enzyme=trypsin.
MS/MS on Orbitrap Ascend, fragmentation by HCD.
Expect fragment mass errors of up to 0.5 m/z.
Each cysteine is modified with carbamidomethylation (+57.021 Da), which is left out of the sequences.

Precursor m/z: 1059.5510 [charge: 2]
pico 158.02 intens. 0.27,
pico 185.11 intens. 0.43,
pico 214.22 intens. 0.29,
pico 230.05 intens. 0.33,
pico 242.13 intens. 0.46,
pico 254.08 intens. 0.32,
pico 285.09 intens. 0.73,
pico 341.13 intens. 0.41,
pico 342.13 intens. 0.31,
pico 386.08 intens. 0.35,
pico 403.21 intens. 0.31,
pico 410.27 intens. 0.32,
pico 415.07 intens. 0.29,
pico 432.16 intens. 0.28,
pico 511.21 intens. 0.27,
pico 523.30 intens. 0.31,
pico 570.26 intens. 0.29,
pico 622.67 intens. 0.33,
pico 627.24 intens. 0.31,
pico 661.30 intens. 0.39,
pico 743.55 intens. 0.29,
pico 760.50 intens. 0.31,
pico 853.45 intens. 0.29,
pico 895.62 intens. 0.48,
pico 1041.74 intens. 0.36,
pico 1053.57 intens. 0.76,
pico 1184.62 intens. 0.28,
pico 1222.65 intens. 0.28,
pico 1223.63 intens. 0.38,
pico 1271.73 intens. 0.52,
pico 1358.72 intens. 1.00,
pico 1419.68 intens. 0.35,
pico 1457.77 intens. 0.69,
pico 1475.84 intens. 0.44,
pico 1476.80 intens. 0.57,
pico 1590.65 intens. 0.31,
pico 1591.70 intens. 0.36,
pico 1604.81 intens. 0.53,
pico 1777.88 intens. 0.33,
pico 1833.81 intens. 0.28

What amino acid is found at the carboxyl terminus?
It is lysine (K).

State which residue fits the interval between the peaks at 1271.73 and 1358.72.
A residue mass of 87.03, that of serine (S), matches the observed gap of 86.99.

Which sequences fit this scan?
NAVTQFVSSMSASADVLALAK(+8.01)
Reliability: 99%

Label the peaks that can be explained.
{"158.02": "a2", "285.09": "b3", "386.08": "b4", "410.27": "y4", "523.30": "y5", "661.30": "b6", "743.55": "b7-NH3", "760.50": "b7", "895.62": "y9", "1053.57": "y11", "1184.62": "y12", "1223.63": "b12", "1271.73": "y13", "1358.72": "y14", "1457.77": "y15", "1604.81": "y16", "1833.81": "y18"}

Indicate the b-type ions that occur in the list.
b3, b4, b6, b7 and b12.

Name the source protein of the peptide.
Putative cytochrome b-c1 complex subunit Rieske-like protein 1 (UQCRFS1P1, P0C7P4), residues 140 to 160 (not unique: other genes encoding it, 1).